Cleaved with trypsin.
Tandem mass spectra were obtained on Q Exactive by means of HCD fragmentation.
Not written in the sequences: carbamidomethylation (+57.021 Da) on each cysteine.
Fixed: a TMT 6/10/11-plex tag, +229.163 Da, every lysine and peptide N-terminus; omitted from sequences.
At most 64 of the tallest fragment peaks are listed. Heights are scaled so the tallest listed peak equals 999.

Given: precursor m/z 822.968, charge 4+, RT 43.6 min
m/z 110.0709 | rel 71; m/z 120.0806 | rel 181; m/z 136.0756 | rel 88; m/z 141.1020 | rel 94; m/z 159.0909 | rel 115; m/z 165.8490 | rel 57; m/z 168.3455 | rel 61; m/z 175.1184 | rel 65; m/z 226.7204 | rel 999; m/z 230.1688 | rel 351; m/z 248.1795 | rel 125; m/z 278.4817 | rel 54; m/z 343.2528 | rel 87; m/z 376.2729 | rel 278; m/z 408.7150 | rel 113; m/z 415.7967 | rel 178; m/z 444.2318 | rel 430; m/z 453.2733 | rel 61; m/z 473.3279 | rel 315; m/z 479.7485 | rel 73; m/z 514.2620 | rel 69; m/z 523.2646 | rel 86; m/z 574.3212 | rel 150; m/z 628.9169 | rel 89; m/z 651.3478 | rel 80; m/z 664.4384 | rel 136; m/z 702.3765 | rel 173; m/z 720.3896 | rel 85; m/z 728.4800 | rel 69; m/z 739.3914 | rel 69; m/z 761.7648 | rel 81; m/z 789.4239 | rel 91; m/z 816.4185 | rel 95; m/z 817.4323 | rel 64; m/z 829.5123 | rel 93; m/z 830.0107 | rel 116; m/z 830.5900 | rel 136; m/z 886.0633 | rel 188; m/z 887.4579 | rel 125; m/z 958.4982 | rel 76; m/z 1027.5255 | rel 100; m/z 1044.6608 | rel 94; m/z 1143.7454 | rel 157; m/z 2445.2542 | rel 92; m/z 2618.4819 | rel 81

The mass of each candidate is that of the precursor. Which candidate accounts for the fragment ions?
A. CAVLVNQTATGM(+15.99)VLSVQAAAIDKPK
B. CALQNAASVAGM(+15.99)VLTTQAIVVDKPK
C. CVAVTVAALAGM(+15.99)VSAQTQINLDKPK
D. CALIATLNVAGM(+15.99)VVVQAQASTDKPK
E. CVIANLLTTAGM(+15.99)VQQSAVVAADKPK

Answer: B

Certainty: confident, 99%
Matched peaks: 230.17 -> tag ion | 376.27 -> y1 | 415.80 -> y3++ | 473.33 -> y2 | 574.32 -> b3 | 628.92 -> y7++ | 664.44 -> y8++ | 702.38 -> b4 | 728.48 -> y9++ | 816.42 -> b5 | 817.43 -> b5 M+1 | 829.51 -> y11++ | 830.01 -> y11++ M+1 | 830.59 -> y3 | 886.06 -> y12++ | 887.46 -> b6 | 958.50 -> b7 | 1027.53 -> b8-H2O | 1044.66 -> y5 | 1143.75 -> y6